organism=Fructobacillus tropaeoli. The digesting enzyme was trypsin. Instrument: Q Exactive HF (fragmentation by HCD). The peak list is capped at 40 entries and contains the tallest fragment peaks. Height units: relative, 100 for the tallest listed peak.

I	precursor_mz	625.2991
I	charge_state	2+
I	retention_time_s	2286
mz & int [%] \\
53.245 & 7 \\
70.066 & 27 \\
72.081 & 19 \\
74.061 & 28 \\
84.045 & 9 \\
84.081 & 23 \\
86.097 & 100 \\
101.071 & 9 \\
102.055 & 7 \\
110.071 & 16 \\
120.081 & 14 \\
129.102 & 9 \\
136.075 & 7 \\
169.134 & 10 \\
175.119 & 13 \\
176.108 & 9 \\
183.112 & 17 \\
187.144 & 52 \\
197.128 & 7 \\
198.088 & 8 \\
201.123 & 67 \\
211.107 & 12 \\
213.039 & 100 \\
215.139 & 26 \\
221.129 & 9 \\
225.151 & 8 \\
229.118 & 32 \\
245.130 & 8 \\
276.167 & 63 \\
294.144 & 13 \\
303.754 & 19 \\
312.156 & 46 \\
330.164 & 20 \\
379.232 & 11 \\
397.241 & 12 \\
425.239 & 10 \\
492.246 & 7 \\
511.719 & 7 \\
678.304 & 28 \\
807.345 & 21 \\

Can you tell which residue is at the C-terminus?
Arginine, symbol R.

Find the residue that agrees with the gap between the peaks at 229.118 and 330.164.
Delta = 101.046; match: threonine (T) (residue mass 101.048).

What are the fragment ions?
86.097 → imm L/I
201.123 → a2
276.167 → y2
187.144 → TI-CO internal
312.156 → b3-H2O
229.118 → b2
74.061 → imm T
678.304 → y6
215.139 → TI internal
807.345 → y7
330.164 → b3
72.081 → imm V
175.119 → y1
211.107 → b2-H2O
425.239 → b4-H2O
84.045 → imm E-H2O
197.128 → TI-H2O internal
102.055 → a1
492.246 → y4

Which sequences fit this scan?
EVTIEGETDTR (prob. 0.99)

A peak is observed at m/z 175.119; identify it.
Ion y1 is the peak at m/z 175.119: the last residue (R), charge 1+.

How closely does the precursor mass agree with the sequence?
By calculation the m/z is 625.2990, which means an error of +0.2 ppm.

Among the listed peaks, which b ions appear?
b2 and b3.

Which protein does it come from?
DNA-directed RNA polymerase subunit beta' (rpoC, A0A3F3H2A3), residues 993 to 1003.